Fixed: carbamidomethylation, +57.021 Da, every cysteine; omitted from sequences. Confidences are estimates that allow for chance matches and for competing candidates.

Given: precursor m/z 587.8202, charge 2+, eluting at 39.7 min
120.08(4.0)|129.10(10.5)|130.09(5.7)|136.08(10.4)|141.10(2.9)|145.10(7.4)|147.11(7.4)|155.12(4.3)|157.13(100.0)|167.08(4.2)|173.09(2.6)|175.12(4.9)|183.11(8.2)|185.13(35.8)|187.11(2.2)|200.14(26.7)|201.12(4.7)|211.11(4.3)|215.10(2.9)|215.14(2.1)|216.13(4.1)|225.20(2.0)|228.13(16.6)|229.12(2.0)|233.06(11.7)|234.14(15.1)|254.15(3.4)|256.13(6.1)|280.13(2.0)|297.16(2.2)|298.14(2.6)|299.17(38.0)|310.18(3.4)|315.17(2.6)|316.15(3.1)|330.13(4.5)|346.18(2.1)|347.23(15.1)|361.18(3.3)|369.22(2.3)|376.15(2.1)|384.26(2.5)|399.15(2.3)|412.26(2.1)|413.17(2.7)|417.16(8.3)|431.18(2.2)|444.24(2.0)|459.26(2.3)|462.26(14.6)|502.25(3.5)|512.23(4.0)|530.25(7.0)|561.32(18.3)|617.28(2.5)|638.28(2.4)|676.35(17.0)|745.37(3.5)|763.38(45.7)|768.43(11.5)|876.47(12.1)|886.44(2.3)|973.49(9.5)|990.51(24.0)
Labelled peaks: y1-18 (129.10), y1-17 (130.09), y1 (147.11), a2 (157.13), internal-LS-18 (183.11), b2 (185.13), internal-DV-28 (187.11), internal-IN-28 (200.14), internal-LS (201.12), internal-DV (215.10), y2-18 (216.13), internal-IN (228.13), internal-DL (229.12), y2 (234.14), internal-NLS-18 (297.16), internal-LSD-18 (298.14), b3 (299.17), internal-NLS (315.17), internal-LSD (316.15), internal-DVD (330.13), y3 (347.23), a4 (384.26), b4 (412.26), internal-SDVD (417.16), y4-18 (444.24), y4 (462.26), y5 (561.32), y6 (676.35), y7-18 (745.37), y7 (763.38), y8 (876.47), y9-17 (973.49), y9 (990.51)
Assignment: AINLSDVDLSK, almost certain, 99%
PTMs: none | Monoisotopic mass: 1173.6241 Da | Share of listed intensity explained: 79% | Bonds covered: 9 of 10 | Protein's organism: Homo sapiens | Precursor neutral mass: 1173.626 Da | Order not fixed by the main ion series: A1-I2

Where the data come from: The sample was taken from Homo sapiens. Fragmentation method: HCD.